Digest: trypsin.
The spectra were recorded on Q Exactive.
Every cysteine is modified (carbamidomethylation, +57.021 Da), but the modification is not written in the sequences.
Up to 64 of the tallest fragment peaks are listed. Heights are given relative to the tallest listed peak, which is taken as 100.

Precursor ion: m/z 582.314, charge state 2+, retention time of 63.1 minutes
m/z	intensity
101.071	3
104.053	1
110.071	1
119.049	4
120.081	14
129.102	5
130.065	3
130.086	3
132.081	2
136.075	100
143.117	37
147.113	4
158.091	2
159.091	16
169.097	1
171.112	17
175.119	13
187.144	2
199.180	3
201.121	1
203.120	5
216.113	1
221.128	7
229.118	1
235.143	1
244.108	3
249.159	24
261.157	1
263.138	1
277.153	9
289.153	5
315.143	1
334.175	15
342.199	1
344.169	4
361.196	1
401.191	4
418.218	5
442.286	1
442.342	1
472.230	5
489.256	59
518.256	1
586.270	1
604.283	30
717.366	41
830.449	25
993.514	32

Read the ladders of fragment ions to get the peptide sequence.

A precursor at m/z 582.314 with charge 2+ means a neutral mass of 1162.613 Da.

y ions read from the C-terminal end; the starting point is water plus a proton (19.018):
y1 175.119: +156.101 = R
y2 361.196: +186.077 = W
y3 418.218: +57.022 = G
y4 489.256: +71.038 = A
y5 604.283: +115.027 = D
y6 717.366: +113.083 = L/I
y7 830.449: +113.083 = L/I
y8 993.514: +163.065 = Y
What remains between the final y ion and the whole peptide (MH+)? 170.11 = a gap, perhaps A + V, or G + L/I

b series, N-terminal end first, starting from the mass of a proton (1.007):
b2 171.112: +170.105 = a gap, perhaps A + V, or G + L/I
b3 334.175: +163.063 = Y

What the steps support is [170.105 Da]YLLDAGWR; they leave the rest open. L stands for leucine or isoleucine, which have the same mass.

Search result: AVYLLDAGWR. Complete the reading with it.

Gap 170.105 -> AV (170.106)
Total: 1162.613 Da calculated, 1162.613 Da from the precursor.

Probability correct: 99%
Explained peaks:
175.119 y1
361.196 y2
418.218 y3
489.256 y4
604.283 y5
717.366 y6
830.449 y7
993.514 y8
171.112 b2
334.175 b3
158.091 y1-NH3
344.169 y2-NH3
401.191 y3-NH3
472.230 y4-NH3
586.270 y5-H2O
143.117 a2
201.121 int LD-CO
216.113 int GW-CO
229.118 int LD
235.143 int VY-CO
244.108 int GW
249.159 int YL-CO
263.138 int VY
277.153 int YL
315.143 int AGW
342.199 int LLD
136.075 imm. Y
159.091 imm. W